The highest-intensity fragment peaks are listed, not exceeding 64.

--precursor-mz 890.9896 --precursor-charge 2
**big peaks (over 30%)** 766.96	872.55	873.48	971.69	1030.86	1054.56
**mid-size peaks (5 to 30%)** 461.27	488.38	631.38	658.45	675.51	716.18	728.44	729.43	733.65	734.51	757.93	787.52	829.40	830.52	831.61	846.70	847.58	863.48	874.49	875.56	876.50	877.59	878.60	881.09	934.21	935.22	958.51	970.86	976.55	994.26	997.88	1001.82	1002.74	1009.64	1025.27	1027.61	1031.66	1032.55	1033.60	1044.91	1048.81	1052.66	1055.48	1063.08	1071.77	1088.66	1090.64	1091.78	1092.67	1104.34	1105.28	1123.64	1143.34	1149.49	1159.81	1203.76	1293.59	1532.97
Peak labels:
y4: 488.38
y6 +GI: 658.45
y7 +E: 787.52
y10 +STI: 1088.66
y11 +A: 1159.81
y14 +PLY: 1532.97
y14^2+: 766.96
b10: 1123.64
b12 +GI: 1293.59
b6-H2O: 675.51
b8-H2O: 863.48
b9-H2O: 976.55
Candidate: TFPLYASTIEGIELVK
Conf.: near certain, 99%
Monoisotopic mass: 1779.9659 Da
Precursor mass error: -0.7 ppm
Matched intensity: 22%

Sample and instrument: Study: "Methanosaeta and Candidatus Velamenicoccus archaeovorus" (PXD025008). The sample: run type: fraction series; organism: Methanosaeta and Candidatus Velamenicoccus archaeovorus (enrichment culture); material: cells; medium: methanogenic medium with limonene as carbon source; fraction: gel slice 10. Proteins were digested with trypsin. For these measurements the instrument was LTQ Orbitrap Velos and fragmentation was done by CID. The fragment scans are low resolution (about ±0.5 m/z).